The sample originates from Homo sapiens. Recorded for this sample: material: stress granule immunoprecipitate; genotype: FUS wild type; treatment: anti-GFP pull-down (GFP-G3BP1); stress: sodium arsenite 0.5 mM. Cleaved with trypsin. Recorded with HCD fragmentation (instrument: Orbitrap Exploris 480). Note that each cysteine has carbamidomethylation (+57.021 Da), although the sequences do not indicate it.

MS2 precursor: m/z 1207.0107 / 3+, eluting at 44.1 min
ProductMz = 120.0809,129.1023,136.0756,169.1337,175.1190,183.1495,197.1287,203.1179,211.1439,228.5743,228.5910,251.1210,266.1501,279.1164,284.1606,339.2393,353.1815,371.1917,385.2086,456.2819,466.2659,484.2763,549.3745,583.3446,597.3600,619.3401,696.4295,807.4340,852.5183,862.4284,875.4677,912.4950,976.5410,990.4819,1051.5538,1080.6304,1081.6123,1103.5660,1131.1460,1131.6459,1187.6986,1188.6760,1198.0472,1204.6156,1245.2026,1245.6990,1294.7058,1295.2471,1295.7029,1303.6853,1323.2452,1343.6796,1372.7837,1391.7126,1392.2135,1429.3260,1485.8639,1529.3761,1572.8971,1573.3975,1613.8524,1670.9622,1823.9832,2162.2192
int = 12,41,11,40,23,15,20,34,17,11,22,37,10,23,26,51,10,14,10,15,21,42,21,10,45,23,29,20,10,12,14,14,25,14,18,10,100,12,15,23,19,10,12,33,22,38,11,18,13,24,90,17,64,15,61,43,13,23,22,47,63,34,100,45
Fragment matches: {"imm. F": 120.0809, "internal-PV-CO": 169.1337, "y1": 175.1190, "internal-PI-CO": 183.1495, "internal-PV": 197.1287, "internal-PI": 211.1439, "a2": 251.1210, "internal-PVS-H2O": 266.1501, "b2": 279.1164, "internal-PVS": 284.1606, "internal-PIK": 339.2393, "internal-PVSS": 371.1917, "internal-GVDL": 385.2086, "internal-PVSSL": 484.2763, "internal-PIKPL": 549.3745, "internal-PVSSLI": 597.3600, "y5": 619.3401, "y14++": 807.4340, "y7": 862.4284, "b8": 875.4677, "y16++": 912.4950, "y17++": 976.5410, "y8": 990.4819, "y19++": 1081.6123, "y9": 1103.5660, "y20++": 1131.1460, "y20++ M+1": 1131.6459, "y21++": 1187.6986, "y10": 1204.6156, "y22++": 1245.2026, "y22++ M+1": 1245.6990, "y11": 1303.6853, "y24++": 1323.2452, "y25++": 1372.7837, "y26++": 1429.3260, "y27++": 1485.8639, "y28++": 1529.3761, "y29++": 1572.8971, "y29++ M+1": 1573.3975, "y14": 1613.8524, "y31++": 1670.9622, "y16": 1823.9832, "y19": 2162.2192}
Call: FMPVSSLIVGVDLVPIKPLPNVVTLQQDITTER
Estimated probability: 0.99
Mods: none | Monoisotopic mass: 3618.0106 Da | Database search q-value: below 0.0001 | Organism: Homo sapiens | Observed mass: 3618.010 Da | Residues the ladder does not order: F1-M2, P3-V4, G10-V11, P15-I16, P18-L19, P20-V22, Q27-D28, I29-E32